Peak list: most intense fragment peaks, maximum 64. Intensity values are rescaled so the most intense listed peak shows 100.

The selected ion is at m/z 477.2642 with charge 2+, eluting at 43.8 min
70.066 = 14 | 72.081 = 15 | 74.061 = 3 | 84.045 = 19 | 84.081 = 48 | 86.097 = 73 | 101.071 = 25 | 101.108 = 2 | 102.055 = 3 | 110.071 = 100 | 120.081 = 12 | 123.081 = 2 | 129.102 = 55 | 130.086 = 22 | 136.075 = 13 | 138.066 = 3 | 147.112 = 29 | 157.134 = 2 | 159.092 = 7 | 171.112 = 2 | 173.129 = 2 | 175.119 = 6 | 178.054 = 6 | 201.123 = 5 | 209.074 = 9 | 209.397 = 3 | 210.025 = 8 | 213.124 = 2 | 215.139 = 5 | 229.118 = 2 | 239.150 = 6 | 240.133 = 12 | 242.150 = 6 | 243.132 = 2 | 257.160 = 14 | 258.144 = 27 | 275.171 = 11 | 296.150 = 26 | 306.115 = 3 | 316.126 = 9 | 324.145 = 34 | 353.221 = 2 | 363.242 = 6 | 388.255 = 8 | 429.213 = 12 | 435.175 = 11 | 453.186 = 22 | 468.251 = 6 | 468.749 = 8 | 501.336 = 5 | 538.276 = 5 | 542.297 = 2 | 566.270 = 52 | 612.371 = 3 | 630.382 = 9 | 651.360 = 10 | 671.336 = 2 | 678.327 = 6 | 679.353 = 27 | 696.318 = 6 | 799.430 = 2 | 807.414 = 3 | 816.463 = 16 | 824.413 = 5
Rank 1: HWEIIQK 0.99
PTMs: none
Precursor error: +0.8 ppm
Intensity explained: 81%
Bond coverage: 6 of 6
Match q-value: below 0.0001
Order not fixed by the main ion series: none
Assigned peaks: 110.071 immonium H; 86.097 immonium L/I; 129.102 y_1-H2O; 566.270 b_4; 84.081 immonium K-NH3; 324.145 b_2; 147.112 y_1; 679.353 b_5; 258.144 y_2-NH3; 296.150 a_2; 101.071 immonium Q; 453.186 b_3; 130.086 y_1-NH3; 84.045 immonium E-H2O; 816.463 y_6; 257.160 y_2-H2O; 429.213 int WEI; 275.171 y_2; 435.175 b_3-H2O; 651.360 a_5; 316.126 int WE; 630.382 y_5; 388.255 y_3; 468.749 p-NH3 2+; 159.092 immonium W; 242.150 int IQ; 538.276 a_4; 501.336 y_4; 215.139 int EI-CO; 102.055 immonium E; 807.414 b_6; 612.371 y_5-H2O; 101.108 immonium K; 799.430 y_6-NH3; 243.132 int EI; 542.297 int WEII

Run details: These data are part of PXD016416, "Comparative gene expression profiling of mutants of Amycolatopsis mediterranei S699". The sample derives from Amycolatopsis mediterranei S699. Experimental condition: material: cells. Digested with trypsin. The mass spectrometer was Q Exactive.